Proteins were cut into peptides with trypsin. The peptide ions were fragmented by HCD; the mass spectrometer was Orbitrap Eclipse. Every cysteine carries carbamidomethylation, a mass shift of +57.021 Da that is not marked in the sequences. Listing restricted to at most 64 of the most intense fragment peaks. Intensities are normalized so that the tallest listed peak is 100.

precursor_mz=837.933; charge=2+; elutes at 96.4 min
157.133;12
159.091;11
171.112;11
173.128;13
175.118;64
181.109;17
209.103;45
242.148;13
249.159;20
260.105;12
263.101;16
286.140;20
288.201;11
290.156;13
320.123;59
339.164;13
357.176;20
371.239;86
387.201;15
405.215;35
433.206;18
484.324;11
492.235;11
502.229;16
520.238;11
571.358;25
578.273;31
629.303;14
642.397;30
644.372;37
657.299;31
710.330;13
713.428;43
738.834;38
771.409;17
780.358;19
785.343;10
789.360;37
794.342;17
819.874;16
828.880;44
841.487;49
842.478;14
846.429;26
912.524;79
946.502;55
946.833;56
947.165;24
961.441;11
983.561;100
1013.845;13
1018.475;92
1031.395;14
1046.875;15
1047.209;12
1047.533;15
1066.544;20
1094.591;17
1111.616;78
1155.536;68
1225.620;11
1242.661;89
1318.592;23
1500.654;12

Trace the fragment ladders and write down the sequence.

Precursor (2+) at m/z 837.933: neutral mass 1673.851 Da.

y ladder, starting at 19.018 for water plus a proton, read from the C-terminus:
y1 175.118: +156.100 = R
y3 371.239: +196.121 = a gap consistent with P + V
y4 484.324: +113.085 = L/I
y5 571.358: +87.034 = S
y6 642.397: +71.039 = A
y7 713.428: +71.031 = A
y8 841.487: +128.059 = Q
y9 912.524: +71.037 = A
y10 983.561: +71.037 = A
y11 1111.616: +128.055 = Q
y12 1242.661: +131.045 = M
Remaining mass between the last y ion and MH+: 432.20 = an unread stretch

b series (read from the N-terminus; start 1.007, a proton):
b2 263.101: +262.094 = a gap consistent with D + F, or M + M
b3 320.123: +57.022 = G
b4 433.206: +113.083 = L/I

Putting the steps together: (262.094 Da)GLMQAAQAASL(196.121 Da)R. This is not a full sequence. I and L are not distinguished.

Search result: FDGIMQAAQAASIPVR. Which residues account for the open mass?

262.094: FD, 262.095 by calculation
196.121: PV, 196.121 by calculation
Total: 1673.856 Da calculated, 1673.851 Da from the precursor.

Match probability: 99%
Ions assigned: y1 +R (175.118), y3 +PV (371.239), y4 +I (484.324), y5 +S (571.358), y6 +A (642.397), y7 +A (713.428), y8 +Q (841.487), y9 +A (912.524), y10 +A (983.561), y11 +Q (1111.616), y12 +M (1242.661), b2 +FD (263.101), b3 +G (320.123), b4 +I (433.206), y11-17 (1094.591), a4 (405.215), internal GI (171.112), internal MQ (260.105), internal DGI (286.140)